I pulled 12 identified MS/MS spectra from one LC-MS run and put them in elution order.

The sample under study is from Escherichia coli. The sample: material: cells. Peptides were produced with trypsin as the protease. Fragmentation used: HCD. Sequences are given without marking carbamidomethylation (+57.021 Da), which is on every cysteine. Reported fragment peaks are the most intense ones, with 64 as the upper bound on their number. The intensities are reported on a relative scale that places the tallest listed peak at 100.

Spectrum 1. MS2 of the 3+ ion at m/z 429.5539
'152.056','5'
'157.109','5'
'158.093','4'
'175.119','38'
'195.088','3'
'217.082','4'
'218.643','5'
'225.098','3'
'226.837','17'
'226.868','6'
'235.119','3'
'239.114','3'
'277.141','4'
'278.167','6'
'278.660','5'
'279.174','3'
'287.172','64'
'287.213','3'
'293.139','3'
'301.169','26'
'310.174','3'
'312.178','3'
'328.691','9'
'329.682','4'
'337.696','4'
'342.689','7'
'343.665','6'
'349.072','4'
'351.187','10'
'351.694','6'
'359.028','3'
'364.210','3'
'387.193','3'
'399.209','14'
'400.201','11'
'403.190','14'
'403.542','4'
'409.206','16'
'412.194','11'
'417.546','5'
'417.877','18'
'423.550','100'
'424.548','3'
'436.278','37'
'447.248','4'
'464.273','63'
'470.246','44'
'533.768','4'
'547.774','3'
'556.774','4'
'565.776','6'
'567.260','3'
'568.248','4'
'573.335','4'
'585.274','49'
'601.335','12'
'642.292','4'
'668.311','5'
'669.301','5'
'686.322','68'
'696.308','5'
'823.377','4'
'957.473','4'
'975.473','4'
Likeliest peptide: RHGLHTDASHR (confidence 0.99)
Modifications: none; Elemental formula: C52H83N23O16; Precursor mass error: +0.8 ppm; Matched intensity: 76%; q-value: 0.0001; From protein: Phenylalanine--tRNA ligase beta subunit (pheT, Q8XE32)
Peak labels: 157.109 is y1-18, 158.093 is y1-17, 175.119 is y1, 195.088 is internal-HG, 217.082 is internal-TD, 225.098 is internal-SH, 239.114 is internal-HT, 277.141 is b2-17, 293.139 is y5^2, 301.169 is b5^2, 312.178 is y2, 342.689 is b6-18^2, 343.665 is y6^2, 351.187 is b3, 351.694 is b6^2, 399.209 is y3, 400.201 is b7-18^2, 403.190 is y7-18^2, 409.206 is b7^2, 412.194 is y7^2, 423.550 is precursor-18^3, 436.278 is a4, 447.248 is b4-17, 464.273 is b4, 470.246 is y4, 556.774 is b10^2, 565.776 is y10^2, 567.260 is y5-18, 568.248 is y5-17, 573.335 is a5, 585.274 is y5, 601.335 is b5, 668.311 is y6-18, 669.301 is y6-17, 686.322 is y6, 823.377 is y7, 957.473 is b9-18, 975.473 is b9

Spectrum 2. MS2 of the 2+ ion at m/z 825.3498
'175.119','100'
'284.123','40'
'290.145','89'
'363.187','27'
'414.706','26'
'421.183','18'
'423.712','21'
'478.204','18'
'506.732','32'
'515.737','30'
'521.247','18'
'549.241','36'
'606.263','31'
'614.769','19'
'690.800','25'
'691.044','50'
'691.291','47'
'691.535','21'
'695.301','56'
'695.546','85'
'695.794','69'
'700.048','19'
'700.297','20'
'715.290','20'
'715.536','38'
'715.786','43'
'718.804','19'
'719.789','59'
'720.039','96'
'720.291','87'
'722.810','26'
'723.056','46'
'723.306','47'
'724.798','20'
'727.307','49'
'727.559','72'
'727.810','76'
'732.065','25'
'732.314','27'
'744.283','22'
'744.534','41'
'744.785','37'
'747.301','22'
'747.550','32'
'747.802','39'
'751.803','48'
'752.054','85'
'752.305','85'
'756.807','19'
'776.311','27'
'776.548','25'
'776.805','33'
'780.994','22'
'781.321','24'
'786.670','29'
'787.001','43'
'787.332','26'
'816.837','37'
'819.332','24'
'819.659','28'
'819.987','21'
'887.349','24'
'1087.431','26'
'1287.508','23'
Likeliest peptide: NREEENDAEAESEK (confidence 0.90)
Modifications: none; Elemental formula: C63H100N20O32; Precursor mass error: +2.3 ppm; Matched intensity: 6%; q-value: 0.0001; From protein: Sec-independent protein translocase protein TatC (tatC, P69424)
Peak labels: 363.187 is y3, 816.837 is precursor-17^2, 887.349 is b7, 1087.431 is b9, 1287.508 is b11

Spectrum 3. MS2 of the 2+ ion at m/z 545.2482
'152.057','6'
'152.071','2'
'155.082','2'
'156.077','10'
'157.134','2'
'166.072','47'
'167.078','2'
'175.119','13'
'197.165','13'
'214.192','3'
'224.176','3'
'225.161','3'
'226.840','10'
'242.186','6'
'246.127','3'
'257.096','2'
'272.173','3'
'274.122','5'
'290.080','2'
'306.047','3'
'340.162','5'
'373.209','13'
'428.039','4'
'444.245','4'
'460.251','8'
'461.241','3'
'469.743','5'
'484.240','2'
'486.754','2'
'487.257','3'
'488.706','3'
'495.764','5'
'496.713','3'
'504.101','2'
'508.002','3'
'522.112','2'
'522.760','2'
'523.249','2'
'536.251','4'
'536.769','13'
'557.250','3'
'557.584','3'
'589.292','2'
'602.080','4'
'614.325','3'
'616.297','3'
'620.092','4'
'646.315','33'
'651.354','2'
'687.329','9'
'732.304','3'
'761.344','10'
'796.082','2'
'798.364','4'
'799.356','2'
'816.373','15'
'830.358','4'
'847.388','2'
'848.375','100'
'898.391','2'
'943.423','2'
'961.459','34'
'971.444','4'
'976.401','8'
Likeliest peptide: LCEANEPEK (confidence 0.90)
Modifications: only the fixed ones; Elemental formula: C44H72N12O18S; Precursor mass error: +0.9 ppm; Matched intensity: 14%; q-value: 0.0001; From protein: Uncharacterized protein YebO (yebO, Q8XCN8)
Peak labels: 246.127 is a2, 274.122 is b2, 373.209 is y3, 484.240 is y4-18, 488.706 is y8^2, 616.297 is y5, 687.329 is y6, 798.364 is y7-18, 799.356 is y7-17, 816.373 is y7, 976.401 is y8

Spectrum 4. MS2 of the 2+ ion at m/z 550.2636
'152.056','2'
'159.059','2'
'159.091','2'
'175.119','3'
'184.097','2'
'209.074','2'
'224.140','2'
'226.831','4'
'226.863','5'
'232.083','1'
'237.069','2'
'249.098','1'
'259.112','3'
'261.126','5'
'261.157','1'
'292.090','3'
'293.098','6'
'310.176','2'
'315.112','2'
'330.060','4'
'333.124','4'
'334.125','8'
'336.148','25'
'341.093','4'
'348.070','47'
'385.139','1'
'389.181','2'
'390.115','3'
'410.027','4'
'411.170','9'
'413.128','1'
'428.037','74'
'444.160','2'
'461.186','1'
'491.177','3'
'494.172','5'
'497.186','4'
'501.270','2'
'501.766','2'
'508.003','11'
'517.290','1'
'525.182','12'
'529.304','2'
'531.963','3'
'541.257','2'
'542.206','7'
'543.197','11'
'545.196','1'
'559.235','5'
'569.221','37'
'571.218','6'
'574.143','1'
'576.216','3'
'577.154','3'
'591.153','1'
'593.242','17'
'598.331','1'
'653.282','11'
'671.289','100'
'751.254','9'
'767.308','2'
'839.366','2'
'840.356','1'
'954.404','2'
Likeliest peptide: LFNDYWNK (confidence 0.85); alternatively other (confidence 0.15)
Modifications: none; Elemental formula: C53H70N12O14; Precursor mass error: -0.7 ppm; Matched intensity: 4%; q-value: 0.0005
Peak labels: 159.091 is imm(W), 261.157 is b2, 541.257 is precursor-18^2, 653.282 is b5, 839.366 is b6

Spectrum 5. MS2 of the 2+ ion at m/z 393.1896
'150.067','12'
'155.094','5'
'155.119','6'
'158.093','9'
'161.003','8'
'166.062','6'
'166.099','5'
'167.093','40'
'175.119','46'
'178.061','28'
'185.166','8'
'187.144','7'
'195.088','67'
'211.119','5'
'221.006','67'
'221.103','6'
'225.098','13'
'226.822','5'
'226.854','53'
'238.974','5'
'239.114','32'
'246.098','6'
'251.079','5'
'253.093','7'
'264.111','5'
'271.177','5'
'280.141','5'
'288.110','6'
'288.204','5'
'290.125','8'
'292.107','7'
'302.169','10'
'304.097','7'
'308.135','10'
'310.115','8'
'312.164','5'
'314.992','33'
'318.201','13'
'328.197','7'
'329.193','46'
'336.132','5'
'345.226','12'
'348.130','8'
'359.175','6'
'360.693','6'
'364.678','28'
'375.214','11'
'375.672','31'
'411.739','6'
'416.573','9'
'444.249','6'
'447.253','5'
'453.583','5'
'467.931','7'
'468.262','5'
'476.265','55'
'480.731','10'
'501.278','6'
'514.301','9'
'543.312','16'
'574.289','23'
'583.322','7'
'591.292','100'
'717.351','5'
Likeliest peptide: GHDMGLR (confidence 0.99)
Modifications: none; Elemental formula: C31H52N12O10S; Precursor mass error: -0.5 ppm; Matched intensity: 39%; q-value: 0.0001; From protein: Inorganic triphosphatase (ygiF, P30871)
Peak labels: 158.093 is y1-17, 167.093 is a2, 175.119 is y1, 195.088 is b2, 271.177 is y2-17, 288.204 is y2, 292.107 is b3-18, 304.097 is internal-DMG, 310.115 is b3, 328.197 is y3-17, 345.226 is y3, 364.678 is y6^2, 476.265 is y4, 591.292 is y5

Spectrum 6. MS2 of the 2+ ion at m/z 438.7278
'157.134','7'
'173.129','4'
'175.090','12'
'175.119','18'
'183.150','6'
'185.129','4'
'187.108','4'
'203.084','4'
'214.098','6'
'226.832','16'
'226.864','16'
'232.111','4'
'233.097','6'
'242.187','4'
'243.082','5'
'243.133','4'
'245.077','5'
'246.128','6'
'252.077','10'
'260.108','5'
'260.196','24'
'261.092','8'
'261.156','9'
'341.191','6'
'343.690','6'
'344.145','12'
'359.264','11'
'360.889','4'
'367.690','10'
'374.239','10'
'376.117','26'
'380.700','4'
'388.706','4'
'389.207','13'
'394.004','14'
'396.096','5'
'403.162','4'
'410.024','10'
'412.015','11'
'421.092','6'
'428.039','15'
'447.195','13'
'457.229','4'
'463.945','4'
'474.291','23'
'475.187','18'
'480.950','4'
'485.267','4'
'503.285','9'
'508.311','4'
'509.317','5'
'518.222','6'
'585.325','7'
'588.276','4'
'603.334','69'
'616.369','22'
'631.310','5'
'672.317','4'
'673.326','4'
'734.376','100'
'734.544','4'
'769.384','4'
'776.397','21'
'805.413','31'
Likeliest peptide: AAMEDVLK (confidence 0.99)
Modifications: none; Elemental formula: C37H65N9O13S; Precursor mass error: -1.4 ppm; Matched intensity: 48%; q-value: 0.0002; From protein: S-ribosylhomocysteine lyase (luxS, Q8X902)
Peak labels: 242.187 is y2-18, 246.128 is a3, 260.196 is y2, 344.145 is internal-EDV, 359.264 is y3, 367.690 is y6^2, 376.117 is internal-MED, 403.162 is b4, 457.229 is internal-EDVL, 474.291 is y4, 475.187 is internal-MEDV, 585.325 is y5-18, 603.334 is y5, 734.376 is y6, 805.413 is y7

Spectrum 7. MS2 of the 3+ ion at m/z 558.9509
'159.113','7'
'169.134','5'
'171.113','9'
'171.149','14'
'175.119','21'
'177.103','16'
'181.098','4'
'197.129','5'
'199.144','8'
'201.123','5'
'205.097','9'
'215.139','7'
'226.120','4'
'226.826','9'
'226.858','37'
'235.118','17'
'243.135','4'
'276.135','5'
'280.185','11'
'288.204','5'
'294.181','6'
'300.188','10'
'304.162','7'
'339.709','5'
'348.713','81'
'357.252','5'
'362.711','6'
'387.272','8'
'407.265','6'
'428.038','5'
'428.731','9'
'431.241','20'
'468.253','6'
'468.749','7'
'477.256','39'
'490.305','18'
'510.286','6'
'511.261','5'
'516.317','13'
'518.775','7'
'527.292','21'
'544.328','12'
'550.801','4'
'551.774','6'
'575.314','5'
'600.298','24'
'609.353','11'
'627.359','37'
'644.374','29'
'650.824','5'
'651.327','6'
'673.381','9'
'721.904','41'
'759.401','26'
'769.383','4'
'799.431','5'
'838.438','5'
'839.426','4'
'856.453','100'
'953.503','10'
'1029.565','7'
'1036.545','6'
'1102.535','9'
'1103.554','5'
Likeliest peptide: GFAVTPPELTKDDER (confidence 0.90)
Modifications: none; Elemental formula: C73H115N19O26; Precursor mass error: +2.9 ppm; Matched intensity: 12%; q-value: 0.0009; From protein: 2,3-bisphosphoglycerate-dependent phosphoglycerate mutase (gpmA, P62709)
Peak labels: 175.119 is y1, 177.103 is a2, 205.097 is b2, 276.135 is b3, 304.162 is y2, 551.774 is y9^2, 600.298 is y10^2, 650.824 is y11^2, 651.327 is y11^2 isotope, 1102.535 is y9

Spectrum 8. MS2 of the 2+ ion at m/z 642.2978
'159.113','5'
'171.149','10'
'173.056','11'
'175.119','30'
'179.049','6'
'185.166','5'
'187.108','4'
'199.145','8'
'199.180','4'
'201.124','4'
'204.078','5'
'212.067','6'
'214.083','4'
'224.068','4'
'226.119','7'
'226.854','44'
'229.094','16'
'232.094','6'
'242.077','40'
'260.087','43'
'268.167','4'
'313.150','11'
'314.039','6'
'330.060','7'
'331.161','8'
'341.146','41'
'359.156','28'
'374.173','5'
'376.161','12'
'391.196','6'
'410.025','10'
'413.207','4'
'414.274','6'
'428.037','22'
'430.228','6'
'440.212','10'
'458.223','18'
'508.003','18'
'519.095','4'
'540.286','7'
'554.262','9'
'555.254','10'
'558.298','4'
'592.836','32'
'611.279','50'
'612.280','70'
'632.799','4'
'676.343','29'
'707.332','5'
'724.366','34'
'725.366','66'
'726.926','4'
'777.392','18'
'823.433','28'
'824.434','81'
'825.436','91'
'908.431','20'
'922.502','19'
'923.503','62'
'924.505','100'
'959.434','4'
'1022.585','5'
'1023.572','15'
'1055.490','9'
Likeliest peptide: NNFMTPEQFR (confidence 0.90)
Modifications: none; Elemental formula: C56H82N16O17S; Precursor mass error: +3.6 ppm; Matched intensity: 11%; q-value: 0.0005; From protein: Periplasmic chaperone PpiD (ppiD, P0ADY1)
Peak labels: 175.119 is y1, 212.067 is b2-17, 229.094 is b2, 376.161 is b3, 676.343 is y5, 777.392 is y6, 908.431 is y7, 1055.490 is y8
Likely interfering peptide: DGSVVVLGYTDR [z=2] - 173.056 is b2, 260.087 is b3, 359.156 is b4, 391.196 is y3, 458.223 is b5, 554.262 is y4, 611.279 is y5, 724.366 is y6, 823.433 is y7, 922.502 is y8

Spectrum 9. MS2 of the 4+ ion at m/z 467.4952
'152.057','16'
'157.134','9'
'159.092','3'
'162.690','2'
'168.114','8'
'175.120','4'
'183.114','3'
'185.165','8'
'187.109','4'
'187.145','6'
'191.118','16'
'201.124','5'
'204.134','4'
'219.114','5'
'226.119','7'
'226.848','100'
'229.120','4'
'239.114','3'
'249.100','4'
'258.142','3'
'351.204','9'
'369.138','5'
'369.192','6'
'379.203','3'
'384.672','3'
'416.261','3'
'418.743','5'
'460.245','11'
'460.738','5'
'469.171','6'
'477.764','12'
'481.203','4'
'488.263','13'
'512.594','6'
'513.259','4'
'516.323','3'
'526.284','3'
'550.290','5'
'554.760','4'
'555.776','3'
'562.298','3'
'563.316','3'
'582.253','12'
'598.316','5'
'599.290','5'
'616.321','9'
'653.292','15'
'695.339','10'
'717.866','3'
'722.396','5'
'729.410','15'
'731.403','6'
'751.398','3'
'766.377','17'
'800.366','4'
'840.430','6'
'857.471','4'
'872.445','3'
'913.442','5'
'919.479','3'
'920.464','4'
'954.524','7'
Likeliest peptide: FALTHDDLPQLQHFGK (confidence 0.99)
Modifications: none; Elemental formula: C86H127N23O24; Precursor mass error: +5.0 ppm; Matched intensity: 31%; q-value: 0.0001; From protein: Pyridoxal phosphate phosphatase YbhA (ybhA, P21829)
Peak labels: 187.109 is y2-17, 191.118 is a2, 204.134 is y2, 219.114 is b2, 351.204 is y3, 469.171 is internal-THDD, 477.764 is y8^2, 481.203 is internal-HDDL, 488.263 is y4, 512.594 is y13^3, 526.284 is internal-LQHF, 550.290 is y14^3, 599.290 is y5-17, 616.321 is y5, 717.866 is y12^2, 729.410 is y6, 751.398 is internal-PQLQHF, 800.366 is b7, 840.430 is y7-17, 857.471 is y7, 913.442 is b8, 954.524 is y8

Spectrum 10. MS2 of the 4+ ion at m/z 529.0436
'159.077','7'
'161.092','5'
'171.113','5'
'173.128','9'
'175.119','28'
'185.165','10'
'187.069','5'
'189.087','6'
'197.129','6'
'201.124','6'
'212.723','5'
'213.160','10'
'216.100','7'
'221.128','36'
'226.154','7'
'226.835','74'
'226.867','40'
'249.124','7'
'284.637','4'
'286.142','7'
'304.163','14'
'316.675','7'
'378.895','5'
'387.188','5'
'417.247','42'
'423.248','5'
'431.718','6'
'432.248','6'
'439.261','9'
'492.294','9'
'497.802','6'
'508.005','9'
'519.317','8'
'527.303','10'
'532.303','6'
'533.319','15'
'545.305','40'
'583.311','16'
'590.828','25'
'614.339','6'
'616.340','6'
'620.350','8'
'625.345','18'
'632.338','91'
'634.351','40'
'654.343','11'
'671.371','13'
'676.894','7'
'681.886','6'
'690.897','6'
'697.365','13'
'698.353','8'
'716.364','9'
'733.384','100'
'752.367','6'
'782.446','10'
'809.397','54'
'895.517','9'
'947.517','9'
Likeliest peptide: KPELDAKLVADSITSQLER (confidence 0.99)
Modifications: none; Elemental formula: C91H157N25O32; Precursor mass error: +1.3 ppm; Matched intensity: 62%; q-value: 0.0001; From protein: Small ribosomal subunit protein uS3 (rpsC, P0A7V5)
Peak labels: 161.092 is internal-TS-28, 171.113 is internal-VA, 173.128 is internal-SI-28, 175.119 is y1, 185.165 is internal-LV-28, 189.087 is internal-TS, 201.124 is internal-SI, 213.160 is internal-LV, 216.100 is internal-SQ, 226.154 is b2, 286.142 is internal-VAD, 304.163 is y2, 316.675 is y5^2, 387.188 is internal-ADSI, 417.247 is y3, 439.261 is b8-18^2, 497.802 is b9^2, 527.303 is y4-18, 533.319 is b10^2, 545.305 is y4, 583.311 is b5, 590.828 is b11^2, 625.345 is b12-18^2, 632.338 is y5, 634.351 is b12^2, 654.343 is b6, 681.886 is b13-18^2, 690.897 is b13^2, 716.364 is y6-17, 733.384 is y6, 782.446 is b7, 895.517 is b8

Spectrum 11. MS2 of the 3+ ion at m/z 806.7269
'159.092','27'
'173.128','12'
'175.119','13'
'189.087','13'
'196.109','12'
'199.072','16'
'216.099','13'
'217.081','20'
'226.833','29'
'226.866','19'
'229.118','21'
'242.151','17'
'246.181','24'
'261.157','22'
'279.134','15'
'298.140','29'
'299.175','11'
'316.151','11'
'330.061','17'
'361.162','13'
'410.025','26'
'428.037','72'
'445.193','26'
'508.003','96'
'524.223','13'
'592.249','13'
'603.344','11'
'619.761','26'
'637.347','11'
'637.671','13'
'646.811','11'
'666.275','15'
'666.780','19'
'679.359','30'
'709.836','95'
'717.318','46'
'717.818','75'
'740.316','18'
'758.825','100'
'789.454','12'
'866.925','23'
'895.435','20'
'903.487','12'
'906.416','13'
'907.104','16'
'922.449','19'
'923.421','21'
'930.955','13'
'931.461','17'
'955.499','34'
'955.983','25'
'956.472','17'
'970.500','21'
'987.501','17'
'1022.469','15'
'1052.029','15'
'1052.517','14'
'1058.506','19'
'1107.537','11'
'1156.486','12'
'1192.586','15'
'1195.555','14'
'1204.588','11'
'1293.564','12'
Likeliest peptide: DTVEIQGEVDKDWNSVEIDVK (confidence 0.90)
Modifications: none; Elemental formula: C104H164N26O40; Precursor mass error: -0.4 ppm; Matched intensity: 20%; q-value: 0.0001; From protein: Protein YgiW (ygiW, P0ADU6)
Peak labels: 159.092 is imm(W), 189.087 is a2, 199.072 is b2-18, 217.081 is b2, 246.181 is y2, 298.140 is b3-18, 316.151 is b3, 445.193 is b4, 603.344 is y5, 866.925 is y15^2, 903.487 is y8, 922.449 is y16-17^2, 930.955 is y16^2, 931.461 is y16^2 isotope, 987.501 is y17^2, 1052.029 is y18^2, 1204.588 is y10

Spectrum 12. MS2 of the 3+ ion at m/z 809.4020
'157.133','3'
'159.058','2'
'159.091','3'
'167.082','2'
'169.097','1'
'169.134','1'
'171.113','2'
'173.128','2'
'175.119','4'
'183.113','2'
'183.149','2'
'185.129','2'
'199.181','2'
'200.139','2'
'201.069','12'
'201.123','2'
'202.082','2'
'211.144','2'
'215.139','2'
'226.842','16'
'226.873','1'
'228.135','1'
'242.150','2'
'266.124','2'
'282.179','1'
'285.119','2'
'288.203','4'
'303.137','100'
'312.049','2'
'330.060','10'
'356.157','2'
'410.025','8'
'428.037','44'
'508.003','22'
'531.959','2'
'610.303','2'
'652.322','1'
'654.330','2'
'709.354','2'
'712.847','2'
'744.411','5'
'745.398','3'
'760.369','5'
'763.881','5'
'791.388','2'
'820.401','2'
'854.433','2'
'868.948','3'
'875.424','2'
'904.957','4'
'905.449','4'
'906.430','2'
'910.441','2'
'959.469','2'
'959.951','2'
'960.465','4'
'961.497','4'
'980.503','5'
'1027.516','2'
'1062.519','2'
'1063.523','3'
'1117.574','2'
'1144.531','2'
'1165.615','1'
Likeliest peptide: NSTAMLTTFNEVNMKPIMDLR (confidence 0.90)
Modifications: none; Elemental formula: C103H172N28O33S3; Precursor mass error: +1.6 ppm; Matched intensity: 9%; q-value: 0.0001; From protein: Dihydrolipoyllysine-residue succinyltransferase component of 2-oxoglutarate dehydrogenase complex (sucB, P0AFG7)
Peak labels: 175.119 is y1, 202.082 is b2, 285.119 is b3-18, 288.203 is y2, 356.157 is b4-18, 744.411 is y6, 854.433 is y14^2, 904.957 is y15^2, 961.497 is y16^2, 1117.574 is y9